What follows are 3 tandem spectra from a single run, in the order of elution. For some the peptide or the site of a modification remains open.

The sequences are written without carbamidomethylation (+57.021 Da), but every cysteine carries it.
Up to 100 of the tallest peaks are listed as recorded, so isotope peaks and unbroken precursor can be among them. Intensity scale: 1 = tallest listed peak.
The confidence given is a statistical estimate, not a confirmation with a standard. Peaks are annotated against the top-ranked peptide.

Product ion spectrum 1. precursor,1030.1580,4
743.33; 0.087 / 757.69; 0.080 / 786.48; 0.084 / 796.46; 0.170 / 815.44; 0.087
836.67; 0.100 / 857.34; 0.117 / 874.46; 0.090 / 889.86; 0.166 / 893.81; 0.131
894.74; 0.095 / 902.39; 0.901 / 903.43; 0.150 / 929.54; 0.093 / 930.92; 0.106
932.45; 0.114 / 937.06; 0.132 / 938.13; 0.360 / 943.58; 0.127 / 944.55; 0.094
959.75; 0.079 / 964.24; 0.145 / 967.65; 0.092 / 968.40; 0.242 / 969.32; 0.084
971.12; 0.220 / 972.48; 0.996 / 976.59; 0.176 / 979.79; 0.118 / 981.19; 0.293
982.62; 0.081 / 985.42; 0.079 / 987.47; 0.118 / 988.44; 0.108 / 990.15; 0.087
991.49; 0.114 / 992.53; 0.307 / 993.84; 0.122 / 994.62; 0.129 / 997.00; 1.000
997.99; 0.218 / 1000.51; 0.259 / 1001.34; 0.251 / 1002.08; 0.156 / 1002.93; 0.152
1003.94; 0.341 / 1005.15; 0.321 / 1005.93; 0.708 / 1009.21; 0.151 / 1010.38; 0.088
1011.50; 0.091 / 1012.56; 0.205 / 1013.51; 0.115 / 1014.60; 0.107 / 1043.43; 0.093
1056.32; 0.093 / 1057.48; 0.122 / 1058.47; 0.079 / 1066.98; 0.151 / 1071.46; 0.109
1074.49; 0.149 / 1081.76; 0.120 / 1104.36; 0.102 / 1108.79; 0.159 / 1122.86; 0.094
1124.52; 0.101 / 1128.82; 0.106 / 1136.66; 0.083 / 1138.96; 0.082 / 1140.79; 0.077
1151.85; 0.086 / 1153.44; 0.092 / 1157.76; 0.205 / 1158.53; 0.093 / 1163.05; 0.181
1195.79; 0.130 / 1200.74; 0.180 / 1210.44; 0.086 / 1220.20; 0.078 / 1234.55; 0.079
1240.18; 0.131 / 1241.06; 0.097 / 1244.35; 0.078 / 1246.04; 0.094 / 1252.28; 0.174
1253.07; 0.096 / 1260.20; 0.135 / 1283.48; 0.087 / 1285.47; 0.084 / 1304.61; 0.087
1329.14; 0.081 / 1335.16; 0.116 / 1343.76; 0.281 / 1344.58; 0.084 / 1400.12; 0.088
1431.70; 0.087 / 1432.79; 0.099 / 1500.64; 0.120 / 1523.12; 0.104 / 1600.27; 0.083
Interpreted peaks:
902.39 y16++
938.13 y17++
1066.98 y19++
1260.20 y22++
1343.76 y23++
1400.12 y24++
743.33 b8
874.46 b9
1074.49 b11
1431.70 b14
1500.64 b15-H3PO4
1200.74 b23-H3PO4++
1432.79 b27-H3PO4++
1057.48 b19++ or b11-NH3
Leading candidate: AASGITNQMSIDELS(ph)PCEEEAPSS(ph)PAEDEHNQNGNLD picked at isotope +1 (70%); alternatively AASGITNQMSIDELS(ph)PCEEEAPS(ph)SPAEDEHNQNGNLD picked at isotope +1 (10%); alternatively AASGITNQMSIDELS(ph)PCEEEAPS(ph)SPAEDEHNQN(deam)GNLD (5%)

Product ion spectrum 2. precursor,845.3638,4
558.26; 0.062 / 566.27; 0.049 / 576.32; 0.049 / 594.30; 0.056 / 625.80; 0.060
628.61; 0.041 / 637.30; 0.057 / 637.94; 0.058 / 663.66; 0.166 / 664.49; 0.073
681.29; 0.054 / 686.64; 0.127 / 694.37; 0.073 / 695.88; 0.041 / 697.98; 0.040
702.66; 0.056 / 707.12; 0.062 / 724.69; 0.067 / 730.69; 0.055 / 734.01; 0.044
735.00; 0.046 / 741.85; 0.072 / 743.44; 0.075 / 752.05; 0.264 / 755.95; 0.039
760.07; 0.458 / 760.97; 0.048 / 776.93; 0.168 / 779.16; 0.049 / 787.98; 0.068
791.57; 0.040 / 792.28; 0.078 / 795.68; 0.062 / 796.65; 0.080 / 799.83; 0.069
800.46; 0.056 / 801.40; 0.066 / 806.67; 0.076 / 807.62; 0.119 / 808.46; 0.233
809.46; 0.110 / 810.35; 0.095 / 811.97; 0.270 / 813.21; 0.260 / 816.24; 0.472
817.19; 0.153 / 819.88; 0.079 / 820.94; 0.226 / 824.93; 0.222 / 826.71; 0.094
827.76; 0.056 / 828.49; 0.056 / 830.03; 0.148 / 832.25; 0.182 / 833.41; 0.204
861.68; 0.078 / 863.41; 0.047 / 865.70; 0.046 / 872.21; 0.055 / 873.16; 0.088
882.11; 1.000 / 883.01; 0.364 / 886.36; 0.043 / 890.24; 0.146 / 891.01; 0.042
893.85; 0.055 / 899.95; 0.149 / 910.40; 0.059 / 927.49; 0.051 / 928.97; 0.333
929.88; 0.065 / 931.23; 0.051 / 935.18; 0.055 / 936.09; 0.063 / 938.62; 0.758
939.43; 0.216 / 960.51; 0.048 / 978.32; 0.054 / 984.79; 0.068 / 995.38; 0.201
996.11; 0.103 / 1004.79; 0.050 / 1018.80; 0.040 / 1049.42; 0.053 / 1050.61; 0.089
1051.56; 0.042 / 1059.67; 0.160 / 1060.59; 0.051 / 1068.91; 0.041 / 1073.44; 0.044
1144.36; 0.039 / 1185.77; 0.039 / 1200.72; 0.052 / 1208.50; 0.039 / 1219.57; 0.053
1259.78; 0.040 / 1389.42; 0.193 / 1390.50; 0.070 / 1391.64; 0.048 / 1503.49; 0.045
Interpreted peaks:
927.49 y8
760.07 y13++
882.11 y15++
938.62 y16++
663.66 y17+++
1059.67 y18++
776.93 y20+++
899.95 y23+++
928.97 y24+++
594.30 b5
681.29 b6
1389.42 b12
808.46 b14++
1049.42 b10-H3PO4
1050.61 y18-H2O++ or b9
820.94 p-H3PO4++++
1390.50 b12 isotope
Leading candidate: ESETFSDSS(ph)PIEIIDEFPTFVSAKDDS(ph)PK picked at isotope +1 (55%); alternatively ESETFSDS(ph)SPIEIIDEFPTFVSAKDDS(ph)PK picked at isotope +1 (25%)

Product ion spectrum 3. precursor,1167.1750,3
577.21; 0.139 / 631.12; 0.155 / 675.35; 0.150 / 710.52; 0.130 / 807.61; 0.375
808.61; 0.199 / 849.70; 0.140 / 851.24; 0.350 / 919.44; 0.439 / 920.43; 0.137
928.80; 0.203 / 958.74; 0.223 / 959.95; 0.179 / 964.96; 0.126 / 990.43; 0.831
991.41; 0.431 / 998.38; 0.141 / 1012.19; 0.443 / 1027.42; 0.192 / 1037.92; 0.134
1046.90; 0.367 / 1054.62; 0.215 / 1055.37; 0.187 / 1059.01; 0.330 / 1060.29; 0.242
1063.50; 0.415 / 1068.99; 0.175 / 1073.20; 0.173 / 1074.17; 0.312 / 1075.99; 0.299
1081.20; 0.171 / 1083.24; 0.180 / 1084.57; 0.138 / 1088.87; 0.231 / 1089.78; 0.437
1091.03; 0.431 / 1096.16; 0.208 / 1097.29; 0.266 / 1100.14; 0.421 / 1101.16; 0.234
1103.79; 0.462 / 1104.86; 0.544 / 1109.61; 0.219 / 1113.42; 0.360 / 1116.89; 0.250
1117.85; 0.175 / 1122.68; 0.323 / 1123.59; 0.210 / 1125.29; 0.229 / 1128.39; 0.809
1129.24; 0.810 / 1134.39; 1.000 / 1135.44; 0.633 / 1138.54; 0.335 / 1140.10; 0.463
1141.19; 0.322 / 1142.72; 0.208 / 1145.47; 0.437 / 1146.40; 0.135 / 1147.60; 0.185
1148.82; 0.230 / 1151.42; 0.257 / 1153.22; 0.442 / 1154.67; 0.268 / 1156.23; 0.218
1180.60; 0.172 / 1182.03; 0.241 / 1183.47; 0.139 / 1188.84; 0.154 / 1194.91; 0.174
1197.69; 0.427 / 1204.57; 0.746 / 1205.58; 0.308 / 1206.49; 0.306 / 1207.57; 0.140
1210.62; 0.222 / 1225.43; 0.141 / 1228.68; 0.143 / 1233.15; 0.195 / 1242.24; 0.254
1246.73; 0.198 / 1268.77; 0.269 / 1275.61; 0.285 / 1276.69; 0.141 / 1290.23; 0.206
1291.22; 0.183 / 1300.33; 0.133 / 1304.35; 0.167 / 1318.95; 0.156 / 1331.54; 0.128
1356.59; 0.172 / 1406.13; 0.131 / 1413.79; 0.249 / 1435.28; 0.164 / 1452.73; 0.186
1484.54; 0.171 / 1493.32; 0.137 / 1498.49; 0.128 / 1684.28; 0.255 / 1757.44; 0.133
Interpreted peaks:
675.35 y7
919.44 y9
990.43 y10
1204.57 y12
1275.61 y13
807.61 y16++
1129.24 y21++
1435.28 y27++
1484.54 y28++
631.12 b5
1145.47 b11-H3PO4
1225.43 b11-H2O
1242.24 b23-H3PO4++
1413.79 b26-H3PO4++
1103.79 y11 or b19-H2O++
1134.39 p-H3PO4+++
920.43 y9 isotope
991.41 y10 isotope
1146.40 b11-H3PO4 isotope
1205.58 y12 isotope
1276.69 y13 isotope
Leading candidate: HLS(ph)NVSS(ph)TGSIDM(ox)VDS(ph)PQLATLADEVSASLAK (10%); alternatively HLS(ph)NVSSTGS(ph)IDM(ox)VDS(ph)PQLATLADEVSASLAK (10%); alternatively HLS(ph)NVS(ph)STGSIDM(ox)VDS(ph)PQLATLADEVSASLAK (10%); alternatively HLS(ph)NVS(ph)S(ph)TGSIDM(ox)VDSPQLATLADEVSASLAK (5%)

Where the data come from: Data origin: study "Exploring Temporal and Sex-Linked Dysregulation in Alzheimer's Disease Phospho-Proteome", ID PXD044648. Biological source: Mus musculus. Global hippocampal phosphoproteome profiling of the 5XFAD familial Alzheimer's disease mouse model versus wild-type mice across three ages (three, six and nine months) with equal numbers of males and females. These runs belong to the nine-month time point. Hippocampus lysed in 2% SDS with protease/phosphatase inhibitors, FASP digestion with LysC/trypsin, C18 desalting, TiO2 phosphopeptide enrichment; 300 ng injected, randomized; NanoAcquity UPLC with Orbitrap Elite LC-MS/MS. Digestion: trypsin. Data were collected with CID fragmentation on LTQ Orbitrap Elite. Fragments were measured at unit resolution, so match them within 0.5 m/z.